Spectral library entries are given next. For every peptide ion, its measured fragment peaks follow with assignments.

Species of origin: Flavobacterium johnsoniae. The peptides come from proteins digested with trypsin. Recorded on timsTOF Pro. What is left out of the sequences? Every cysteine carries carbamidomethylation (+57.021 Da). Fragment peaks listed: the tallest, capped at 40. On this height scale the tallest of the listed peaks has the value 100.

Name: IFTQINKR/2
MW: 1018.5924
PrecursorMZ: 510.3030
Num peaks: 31
231.120 20
237.119 13
261.172 13
359.166 11
360.169 12
365.196 17
371.172 17
380.227 27 y6^2
384.205 6
453.760 62 y7^2
457.967 4
473.240 7 b4-17
490.266 10 b4
493.286 14
501.295 19 prec-18^2
530.337 55 y4
569.302 7
582.328 12
634.343 9
658.412 4 y5
659.408 8
681.383 13
700.388 9
718.430 8
759.452 100 y6
765.460 5
808.422 20
859.405 19
875.463 8
906.506 18 y7
906.528 32
Chance of being right: 0.99

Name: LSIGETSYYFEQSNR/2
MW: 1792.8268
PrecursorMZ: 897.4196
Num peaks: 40
240.131 24
328.148 47
359.190 25
376.194 69 y3
383.166 28
434.210 29
442.265 24
453.192 53
474.217 38
553.749 26 y8^2
558.260 76
574.327 23
583.325 22
622.280 29
633.289 74 y5
674.354 24
727.352 39
732.302 39 y12-17^2
734.362 28
780.356 37 y6
794.372 22
797.360 22 y13^2
805.405 35
815.396 23
833.406 39 b8-18
841.383 29
866.909 22
867.898 29
868.421 36
887.937 26
900.390 26
943.418 54 y7
990.439 23
1126.515 22
1193.524 62 y9
1259.581 26
1295.557 44
1423.609 23 y11
1561.743 100
1776.823 57
Chance of being right: 0.99

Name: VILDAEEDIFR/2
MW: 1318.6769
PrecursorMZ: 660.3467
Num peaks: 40
217.138 15
245.130 6
288.080 8
360.156 9
399.223 5
401.167 9
402.245 17
417.182 3
419.122 9
486.197 3
504.213 5
514.202 6
514.253 10
532.209 18
548.282 6
554.271 4 y9^2
565.309 98
600.265 5
605.295 6
617.295 11
627.282 5
645.293 13
652.843 4
678.391 63
679.340 14 y5
689.374 5
758.380 4
791.477 34
808.387 9 y6
879.421 24 y7
906.505 17
963.526 47
994.446 29 y8
1060.524 4
1060.553 3
1061.528 5
1078.554 100
1107.533 46 y9
1209.596 23
1318.673 4
Chance of being right: 0.99